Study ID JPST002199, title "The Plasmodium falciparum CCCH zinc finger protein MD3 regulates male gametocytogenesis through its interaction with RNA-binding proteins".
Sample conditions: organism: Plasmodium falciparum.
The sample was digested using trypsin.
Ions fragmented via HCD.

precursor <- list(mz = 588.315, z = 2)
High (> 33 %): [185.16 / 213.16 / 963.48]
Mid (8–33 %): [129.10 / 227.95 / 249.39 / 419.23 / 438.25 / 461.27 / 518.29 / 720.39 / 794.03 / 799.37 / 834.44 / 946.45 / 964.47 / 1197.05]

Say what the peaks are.
419.23: y4; 518.29: y5 +V; 720.39: y7 +TT; 834.44: y8 +N; 963.48: y9 +E; 213.16: b2 +VI; 129.10: y1-H2O; 946.45: y9-NH3; 185.16: a2; 964.47: y9+i

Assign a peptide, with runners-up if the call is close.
{"VIENTTVGTNK": "99%"}

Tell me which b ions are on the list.
b2.

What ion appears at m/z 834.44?
Peak at m/z 834.44, assigned y8: the last 8 residues (NTTVGTNK), charge 1+.

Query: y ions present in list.
y4, y5, y7, y8 and y9.